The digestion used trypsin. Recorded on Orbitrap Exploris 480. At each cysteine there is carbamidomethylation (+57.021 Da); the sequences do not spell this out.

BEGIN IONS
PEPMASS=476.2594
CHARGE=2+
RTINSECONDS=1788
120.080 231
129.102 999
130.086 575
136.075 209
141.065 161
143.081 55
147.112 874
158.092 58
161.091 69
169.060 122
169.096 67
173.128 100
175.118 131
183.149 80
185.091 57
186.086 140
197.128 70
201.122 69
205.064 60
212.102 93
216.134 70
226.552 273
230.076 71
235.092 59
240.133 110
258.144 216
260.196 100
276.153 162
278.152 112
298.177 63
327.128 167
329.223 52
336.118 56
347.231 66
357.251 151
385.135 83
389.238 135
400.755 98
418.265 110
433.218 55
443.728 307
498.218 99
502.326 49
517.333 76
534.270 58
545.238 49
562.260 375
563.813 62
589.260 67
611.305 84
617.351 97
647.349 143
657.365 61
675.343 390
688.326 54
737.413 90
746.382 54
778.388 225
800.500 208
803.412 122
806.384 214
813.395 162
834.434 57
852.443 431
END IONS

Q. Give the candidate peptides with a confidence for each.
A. VDGYVATVK (confidence 99%)

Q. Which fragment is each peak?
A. y1-H2O 129.102; y1-NH3 130.086; immonium Y 136.075; y1 147.112; y4-NH3 2+ 201.122; DGY internal 336.118; y3 347.231; y4 418.265; y5 517.333; b7-H2O 688.326; y7 737.413; y8-H2O 834.434; y8 852.443
Apparently also in the isolation window: RFEELMK/2 at m/z 476.75, with y2 278.152; b3 433.218; b4 562.260; b5 675.343; b6 806.384